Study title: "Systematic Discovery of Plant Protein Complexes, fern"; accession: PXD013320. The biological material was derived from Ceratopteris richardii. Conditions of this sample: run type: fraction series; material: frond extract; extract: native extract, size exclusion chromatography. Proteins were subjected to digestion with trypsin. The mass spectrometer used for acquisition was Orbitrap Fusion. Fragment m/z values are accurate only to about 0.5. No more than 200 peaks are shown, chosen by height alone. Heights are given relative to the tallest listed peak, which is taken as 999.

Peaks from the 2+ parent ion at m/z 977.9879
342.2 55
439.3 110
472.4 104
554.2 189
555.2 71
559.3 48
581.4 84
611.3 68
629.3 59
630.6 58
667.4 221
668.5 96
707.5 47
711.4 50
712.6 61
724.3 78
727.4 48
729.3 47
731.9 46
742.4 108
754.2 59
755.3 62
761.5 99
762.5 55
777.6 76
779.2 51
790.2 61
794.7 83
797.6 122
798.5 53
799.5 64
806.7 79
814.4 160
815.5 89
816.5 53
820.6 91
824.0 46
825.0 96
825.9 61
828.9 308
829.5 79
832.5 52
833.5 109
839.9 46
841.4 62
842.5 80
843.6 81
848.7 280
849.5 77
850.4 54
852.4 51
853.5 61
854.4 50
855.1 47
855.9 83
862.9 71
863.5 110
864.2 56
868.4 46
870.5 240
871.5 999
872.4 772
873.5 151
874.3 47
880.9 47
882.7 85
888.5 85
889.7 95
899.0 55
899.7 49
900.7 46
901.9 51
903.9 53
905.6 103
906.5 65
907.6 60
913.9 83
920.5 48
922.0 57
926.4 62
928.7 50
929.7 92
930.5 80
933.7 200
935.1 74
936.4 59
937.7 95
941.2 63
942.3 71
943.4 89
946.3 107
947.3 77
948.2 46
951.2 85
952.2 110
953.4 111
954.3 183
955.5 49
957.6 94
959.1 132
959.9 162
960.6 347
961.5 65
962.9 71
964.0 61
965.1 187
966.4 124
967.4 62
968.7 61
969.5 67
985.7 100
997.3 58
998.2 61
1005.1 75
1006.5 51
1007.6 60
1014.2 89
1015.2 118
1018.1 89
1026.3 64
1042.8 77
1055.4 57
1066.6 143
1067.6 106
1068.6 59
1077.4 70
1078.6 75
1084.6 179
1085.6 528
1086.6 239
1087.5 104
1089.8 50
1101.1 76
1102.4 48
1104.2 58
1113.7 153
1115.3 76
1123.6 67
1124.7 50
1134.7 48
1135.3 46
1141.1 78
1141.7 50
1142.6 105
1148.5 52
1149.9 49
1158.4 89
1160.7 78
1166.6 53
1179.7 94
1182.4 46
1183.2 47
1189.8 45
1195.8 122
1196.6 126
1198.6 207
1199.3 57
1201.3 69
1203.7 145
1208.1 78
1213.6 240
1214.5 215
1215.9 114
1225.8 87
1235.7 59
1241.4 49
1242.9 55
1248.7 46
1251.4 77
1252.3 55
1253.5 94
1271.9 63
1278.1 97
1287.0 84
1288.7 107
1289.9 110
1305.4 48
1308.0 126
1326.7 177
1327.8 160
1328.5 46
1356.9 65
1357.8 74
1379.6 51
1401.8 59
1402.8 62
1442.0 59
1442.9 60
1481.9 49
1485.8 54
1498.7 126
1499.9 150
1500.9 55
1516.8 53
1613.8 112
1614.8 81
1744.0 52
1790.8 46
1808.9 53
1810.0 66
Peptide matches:
* VLEDGDLQTLGFLDYEK: 0.99
Chemical formula: C88H135N19O31; Theoretical neutral mass: 1953.9571 Da; Mass error: +2.1 ppm; Share of listed intensity explained: 29%; Bond coverage: 11 of 16; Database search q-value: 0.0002; Protein's organism: Ceratopteris richardii
Ions assigned:
554.2	y4
667.4	y5
814.4	y6
871.5	y7
1085.6	y9
1213.6	y10
1326.7	y11
1498.7	y13
1613.8	y14
342.2	b3
629.3	b6
742.4	b7
870.5	b8
1084.6	b10
1141.7	b11
1288.7	b12
1401.8	b13
1516.8	b14
1808.9	b16
1196.6	y10-NH3
611.3	b6-H2O
724.3	b7-H2O
852.4	b8-H2O
953.4	b9-H2O
1066.6	b10-H2O
1123.6	b11-H2O
1790.8	b16-H2O
439.3	y3 or b4-H2O
555.2	y4 iso1
668.5	y5 iso1
815.5	y6 iso1
1086.6	y9 iso1
1124.7	b11-H2O iso1
1214.5	y10 iso1
1327.8	y11 iso1
1402.8	b13 iso1
1614.8	y14 iso1
1810.0	b16 iso1